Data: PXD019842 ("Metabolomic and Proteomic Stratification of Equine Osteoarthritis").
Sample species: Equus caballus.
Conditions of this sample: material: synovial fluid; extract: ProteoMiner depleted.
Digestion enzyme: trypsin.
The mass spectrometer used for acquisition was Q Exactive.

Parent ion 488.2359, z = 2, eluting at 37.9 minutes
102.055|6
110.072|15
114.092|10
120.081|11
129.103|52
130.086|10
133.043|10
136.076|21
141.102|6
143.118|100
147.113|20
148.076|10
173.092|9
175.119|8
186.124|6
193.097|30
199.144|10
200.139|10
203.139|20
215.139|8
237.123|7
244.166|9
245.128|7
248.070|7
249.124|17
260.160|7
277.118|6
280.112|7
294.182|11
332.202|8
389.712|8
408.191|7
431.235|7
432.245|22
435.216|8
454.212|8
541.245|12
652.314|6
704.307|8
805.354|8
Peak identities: a1 (143.12), y1-H2O (129.10), imm. Y (136.08), y1 (147.11), y4 (541.25), imm. F (120.08), y2 (294.18), y1-NH3 (130.09), imm. C(cam) (133.04), a2 (244.17), y3 (454.21), y6 (805.35), y5 (704.31), int. SC[+57.0215] (248.07)
Best match: [+57.0215]-ITYSC[+57.0215]FK (confidence 0.90)
PTMs: carbamidomethylation on the N-terminus and carbamidomethylation on C5
Chemical formula: C44H66N10O13S
Precursor mass error: +4.2 ppm
Bond coverage: 6 of 6
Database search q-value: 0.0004
Protein match: Complement component 4 binding protein alpha (C4BPA, A0A3Q2HVB6)
Order not fixed by the main ion series: none